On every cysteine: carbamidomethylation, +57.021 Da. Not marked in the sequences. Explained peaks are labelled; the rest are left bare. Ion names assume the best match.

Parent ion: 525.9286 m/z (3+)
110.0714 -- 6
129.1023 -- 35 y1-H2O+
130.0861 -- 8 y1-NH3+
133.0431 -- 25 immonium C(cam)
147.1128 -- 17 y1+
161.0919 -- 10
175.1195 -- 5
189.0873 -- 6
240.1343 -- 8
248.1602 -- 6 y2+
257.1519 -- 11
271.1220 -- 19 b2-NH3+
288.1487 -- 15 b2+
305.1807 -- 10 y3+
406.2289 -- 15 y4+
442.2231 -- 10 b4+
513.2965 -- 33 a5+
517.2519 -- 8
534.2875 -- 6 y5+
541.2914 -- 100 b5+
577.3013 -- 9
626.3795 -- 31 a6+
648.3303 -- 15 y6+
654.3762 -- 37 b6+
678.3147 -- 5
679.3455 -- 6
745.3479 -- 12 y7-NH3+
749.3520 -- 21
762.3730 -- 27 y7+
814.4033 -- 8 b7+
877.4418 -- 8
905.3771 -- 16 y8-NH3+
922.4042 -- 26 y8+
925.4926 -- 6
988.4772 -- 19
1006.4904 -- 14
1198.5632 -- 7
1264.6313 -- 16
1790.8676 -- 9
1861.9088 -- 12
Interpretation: MRPGVICNNQTGTK
Probability correct: 99%
Not ruled out: nothing close
Mods: only the fixed ones
Elemental formula: C63H110N22O21S2
Theoretical neutral mass: 1574.7657 Da
Precursor mass error: -1.1 ppm
Share of listed intensity explained: 72%
Bond coverage: 11 of 13
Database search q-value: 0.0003
Source protein: Large ribosomal subunit protein uL6 (NEMVEDRAFT_v1g242566, A7S3C2)
Location: 126-139
Organism: Nematostella vectensis

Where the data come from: Sample source (organism): Nematostella vectensis. The sample was digested using trypsin. What were the spectra measured on? Q Exactive. Processing: isotope clusters collapsed and converted to charge 1; other peaks left as measured.